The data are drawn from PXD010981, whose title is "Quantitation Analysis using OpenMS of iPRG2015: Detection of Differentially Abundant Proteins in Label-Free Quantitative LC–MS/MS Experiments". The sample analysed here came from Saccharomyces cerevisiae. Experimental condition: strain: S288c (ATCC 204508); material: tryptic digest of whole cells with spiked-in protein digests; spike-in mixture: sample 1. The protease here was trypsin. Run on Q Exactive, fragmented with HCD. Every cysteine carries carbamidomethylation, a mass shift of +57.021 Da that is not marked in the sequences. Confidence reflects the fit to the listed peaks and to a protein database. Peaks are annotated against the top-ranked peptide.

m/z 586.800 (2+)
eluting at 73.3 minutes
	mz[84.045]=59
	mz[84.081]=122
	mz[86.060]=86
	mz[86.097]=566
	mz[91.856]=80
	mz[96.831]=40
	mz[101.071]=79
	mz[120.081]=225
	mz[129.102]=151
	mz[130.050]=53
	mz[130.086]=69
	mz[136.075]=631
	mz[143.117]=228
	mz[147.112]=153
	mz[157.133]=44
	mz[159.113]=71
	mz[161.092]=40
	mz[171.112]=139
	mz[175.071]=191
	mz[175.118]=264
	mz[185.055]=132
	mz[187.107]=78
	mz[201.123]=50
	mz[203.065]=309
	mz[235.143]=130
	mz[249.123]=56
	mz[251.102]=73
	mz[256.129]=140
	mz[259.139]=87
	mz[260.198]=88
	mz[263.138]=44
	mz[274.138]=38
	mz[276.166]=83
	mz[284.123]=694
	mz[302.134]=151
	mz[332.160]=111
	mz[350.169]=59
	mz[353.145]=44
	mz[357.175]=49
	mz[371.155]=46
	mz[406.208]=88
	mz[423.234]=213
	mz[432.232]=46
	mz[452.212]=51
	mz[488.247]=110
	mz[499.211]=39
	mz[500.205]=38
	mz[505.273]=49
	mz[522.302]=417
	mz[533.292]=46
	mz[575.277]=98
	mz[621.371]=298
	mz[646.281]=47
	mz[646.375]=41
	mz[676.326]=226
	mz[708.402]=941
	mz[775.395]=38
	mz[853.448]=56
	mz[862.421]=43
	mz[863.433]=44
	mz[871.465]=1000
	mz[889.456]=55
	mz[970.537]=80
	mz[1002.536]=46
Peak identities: {"175.118": "y1", "276.166": "y2", "423.234": "y3", "522.302": "y4", "621.371": "y5", "708.402": "y6", "871.465": "y7", "970.537": "y8", "203.065": "b2", "302.134": "b3", "259.139": "y2-NH3", "406.208": "y3-NH3", "505.273": "y4-NH3", "853.448": "y7-H2O", "185.055": "b2-H2O", "284.123": "b3-H2O", "175.071": "a2", "274.138": "a3", "159.113": "int SV-CO", "187.107": "int SV", "235.143": "int VY-CO", "249.123": "int FT", "251.102": "int YS", "263.138": "int VY", "332.160": "int SVY-H2O", "350.169": "int SVY", "120.081": "immonium F", "136.075": "immonium Y"}
Peptide call: DSVYSVVFTR
Match probability: 0.99
Intensity explained: 67% | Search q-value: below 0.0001 | Taxon: Saccharomyces cerevisiae | Residues the ladder does not order: D1-S2